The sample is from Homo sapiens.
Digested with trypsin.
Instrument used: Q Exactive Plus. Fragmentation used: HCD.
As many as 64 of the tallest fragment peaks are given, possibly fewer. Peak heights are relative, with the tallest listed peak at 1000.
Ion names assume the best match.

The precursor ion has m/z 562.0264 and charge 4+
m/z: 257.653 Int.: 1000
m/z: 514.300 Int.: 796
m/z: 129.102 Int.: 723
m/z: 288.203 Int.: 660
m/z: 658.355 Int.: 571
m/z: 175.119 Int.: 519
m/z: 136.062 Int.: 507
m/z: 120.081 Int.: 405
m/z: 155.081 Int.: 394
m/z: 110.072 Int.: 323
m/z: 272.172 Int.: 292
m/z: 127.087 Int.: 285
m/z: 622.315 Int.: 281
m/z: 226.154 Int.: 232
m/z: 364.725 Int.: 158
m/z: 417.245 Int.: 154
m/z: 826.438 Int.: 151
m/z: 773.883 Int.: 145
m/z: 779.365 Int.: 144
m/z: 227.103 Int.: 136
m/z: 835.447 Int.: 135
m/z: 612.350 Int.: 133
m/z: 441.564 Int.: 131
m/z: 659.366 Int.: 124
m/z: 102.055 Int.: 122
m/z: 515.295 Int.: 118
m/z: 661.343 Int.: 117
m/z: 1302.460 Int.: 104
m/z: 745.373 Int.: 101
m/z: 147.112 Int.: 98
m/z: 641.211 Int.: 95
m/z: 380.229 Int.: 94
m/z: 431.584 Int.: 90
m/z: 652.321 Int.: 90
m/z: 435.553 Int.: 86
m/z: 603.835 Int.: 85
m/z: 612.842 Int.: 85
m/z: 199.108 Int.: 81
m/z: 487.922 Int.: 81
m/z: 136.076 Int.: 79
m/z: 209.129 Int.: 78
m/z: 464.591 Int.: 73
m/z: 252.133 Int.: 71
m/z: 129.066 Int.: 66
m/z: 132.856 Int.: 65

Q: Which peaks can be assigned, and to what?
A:
ion	m/z
y4++	257.653
y4	514.300
y2	288.203
y6	658.355
y1	175.119
PG internal	155.081
PG-CO internal	127.087
b2	226.154
y3	417.245
y8	826.438
b15-H3PO4++	773.883
y14-H3PO4++	779.365
PE internal	227.103
imm E	102.055
b12-H3PO4++	661.343
b14-H3PO4++	745.373
b4	380.229
PE-CO internal	199.108
y3++	209.129
PGP internal	252.133
AG internal	129.066

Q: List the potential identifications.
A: KPGPPLS(+79.97)PEIRS(+79.97)PAGSPELR (confidence 0.99)

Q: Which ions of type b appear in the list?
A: b2 and b4.

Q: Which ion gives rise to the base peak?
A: m/z 257.653 is identified as y4++, representing the last 4 residues (PELR), charge 2+.

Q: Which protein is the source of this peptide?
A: Chromosome alignment-maintaining phosphoprotein 1 (CHAMP1, Q96JM3), residues 421 to 440.